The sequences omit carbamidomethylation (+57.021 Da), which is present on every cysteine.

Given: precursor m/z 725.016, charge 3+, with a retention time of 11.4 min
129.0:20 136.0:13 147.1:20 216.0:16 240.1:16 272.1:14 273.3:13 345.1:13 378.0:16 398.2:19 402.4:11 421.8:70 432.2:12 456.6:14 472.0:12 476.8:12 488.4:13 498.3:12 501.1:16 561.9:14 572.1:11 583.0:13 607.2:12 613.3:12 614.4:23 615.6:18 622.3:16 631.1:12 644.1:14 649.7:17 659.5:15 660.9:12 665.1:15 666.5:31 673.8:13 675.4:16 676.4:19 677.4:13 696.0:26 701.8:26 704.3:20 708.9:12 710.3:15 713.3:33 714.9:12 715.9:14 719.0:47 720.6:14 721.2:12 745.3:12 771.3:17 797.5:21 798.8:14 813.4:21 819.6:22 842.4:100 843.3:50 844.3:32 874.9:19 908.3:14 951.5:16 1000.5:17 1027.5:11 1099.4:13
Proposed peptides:
1) SSNHTSSAAGSENTPMLTKPR: probable, 90%
Chemical formula: C87H145N29O34S | Intensity explained: 33% | Bonds covered: 6 of 20 | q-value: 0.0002 | Source protein: Transcription initiation factor TFIID subunit 12 (Taf12, P49905) | Residues: 76-96 | Neutral mass: 2172.026 Da | Residues whose order the peaks leave open: S1-H4, T5-A8, A9-T14, L17-K19, P20-R21
Ions assigned:
147.1: a2
272.1: y2
421.8: y7(2+)
614.4: y5
701.8: y13(2+)
714.9: b15(2+)
719.0: p-H2O(3+)
745.3: y6
842.4: y7
843.3: y7 M+1
874.9: y17(2+)
951.5: b19(2+)

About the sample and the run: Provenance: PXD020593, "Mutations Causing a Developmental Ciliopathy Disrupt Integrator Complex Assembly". Species listed for the study: Drosophila melanogaster and Homo sapiens. Enzyme used for proteolysis: trypsin. Note that the instrument was Orbitrap Fusion. The fragment scans are low resolution (about ±0.5 m/z).